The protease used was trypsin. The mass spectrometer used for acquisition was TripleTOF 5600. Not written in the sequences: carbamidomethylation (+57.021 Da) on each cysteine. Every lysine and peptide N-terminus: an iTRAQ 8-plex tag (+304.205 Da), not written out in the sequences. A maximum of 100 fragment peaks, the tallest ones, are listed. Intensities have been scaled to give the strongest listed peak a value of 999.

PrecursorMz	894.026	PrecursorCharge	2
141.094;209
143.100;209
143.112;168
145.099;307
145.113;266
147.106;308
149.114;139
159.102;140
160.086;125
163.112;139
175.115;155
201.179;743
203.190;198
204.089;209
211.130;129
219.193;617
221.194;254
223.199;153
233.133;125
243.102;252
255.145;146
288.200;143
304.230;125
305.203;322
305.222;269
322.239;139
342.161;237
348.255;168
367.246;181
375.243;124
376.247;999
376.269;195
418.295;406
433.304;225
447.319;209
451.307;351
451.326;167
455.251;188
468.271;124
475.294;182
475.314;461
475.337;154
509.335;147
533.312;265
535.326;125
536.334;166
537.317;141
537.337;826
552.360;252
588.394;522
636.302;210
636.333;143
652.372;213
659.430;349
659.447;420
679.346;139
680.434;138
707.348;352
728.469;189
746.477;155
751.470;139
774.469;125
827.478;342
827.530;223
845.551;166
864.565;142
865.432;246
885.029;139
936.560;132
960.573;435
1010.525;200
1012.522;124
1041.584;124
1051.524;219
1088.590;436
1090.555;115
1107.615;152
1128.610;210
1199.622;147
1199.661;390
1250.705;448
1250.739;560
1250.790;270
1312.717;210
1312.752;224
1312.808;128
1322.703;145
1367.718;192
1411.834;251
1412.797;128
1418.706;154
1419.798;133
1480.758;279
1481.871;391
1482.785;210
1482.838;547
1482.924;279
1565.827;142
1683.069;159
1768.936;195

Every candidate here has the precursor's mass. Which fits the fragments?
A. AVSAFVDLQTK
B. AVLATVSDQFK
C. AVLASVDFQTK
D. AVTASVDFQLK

Best fit: C
Matched b and y ions per candidate: 8 for A, 9 for B, 17 for C and 5 for D.

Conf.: 99%
Matched peaks:
376.247,b1
588.394,b3
475.314,b2
960.573,b7
659.447,b4
1199.661,y8
827.478,y4
552.360,y2
1411.834,y10
1312.752,y9
827.530,b6-H2O
1128.610,y7
447.319,a2
728.469,b5-H2O
348.255,a1
451.326,y1
845.551,b6
746.477,b5
1107.615,b8
885.029,precursor-H2O²⁺
680.434,y3
1041.584,y6